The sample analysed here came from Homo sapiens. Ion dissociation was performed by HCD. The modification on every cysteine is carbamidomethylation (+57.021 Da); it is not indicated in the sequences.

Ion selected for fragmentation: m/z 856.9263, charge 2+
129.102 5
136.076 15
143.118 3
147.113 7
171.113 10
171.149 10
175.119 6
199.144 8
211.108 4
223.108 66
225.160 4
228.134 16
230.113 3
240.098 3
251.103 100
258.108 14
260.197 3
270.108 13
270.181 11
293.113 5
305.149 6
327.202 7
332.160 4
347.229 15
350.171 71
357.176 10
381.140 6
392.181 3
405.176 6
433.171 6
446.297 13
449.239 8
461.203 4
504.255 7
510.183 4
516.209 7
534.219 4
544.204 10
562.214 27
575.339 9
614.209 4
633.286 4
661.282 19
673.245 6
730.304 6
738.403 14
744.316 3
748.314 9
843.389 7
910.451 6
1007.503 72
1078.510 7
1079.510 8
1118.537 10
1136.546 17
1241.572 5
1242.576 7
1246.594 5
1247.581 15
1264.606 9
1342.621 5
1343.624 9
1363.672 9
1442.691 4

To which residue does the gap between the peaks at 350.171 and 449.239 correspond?
The difference is 99.068, which corresponds to valine (V), residue mass 99.068.

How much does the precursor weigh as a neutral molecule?
By the relation M = (m/z − 1.00728) × 2, M is 1711.838 Da.

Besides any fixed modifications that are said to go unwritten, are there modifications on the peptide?
No modifications to list.

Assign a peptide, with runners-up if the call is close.
SYVVQEPGDYEVSIK
Reliability: 99%

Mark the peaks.
m/z 129.102: y1-H2O
m/z 136.076: imm. Y
m/z 147.113: y1
m/z 171.149: internal VV-CO
m/z 199.144: internal VV
m/z 223.108: a2
m/z 228.134: internal VQ
m/z 230.113: internal QE-CO
m/z 240.098: internal QE-H2O
m/z 251.103: b2
m/z 258.108: internal QE
m/z 260.197: y2
m/z 270.108: internal PGD
m/z 293.113: internal YE
m/z 327.202: internal VVQ
m/z 332.160: b3-H2O
m/z 347.229: y3
m/z 350.171: b3
m/z 357.176: internal VQE
m/z 392.181: internal YEV
m/z 433.171: internal PGDY
m/z 446.297: y4
m/z 449.239: b4
m/z 504.255: y9++
m/z 562.214: internal PGDYE
m/z 575.339: y5
m/z 661.282: internal PGDYEV
m/z 738.403: y6
m/z 843.389: b8-NH3
m/z 910.451: y8
m/z 1007.503: y9
m/z 1118.537: y10-H2O
m/z 1136.546: y10
m/z 1246.594: y11-H2O
m/z 1247.581: y11-NH3
m/z 1264.606: y11
m/z 1363.672: y12

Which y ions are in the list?
y1, y2, y3, y4, y5, y6, y8, y9, y10, y11 and y12.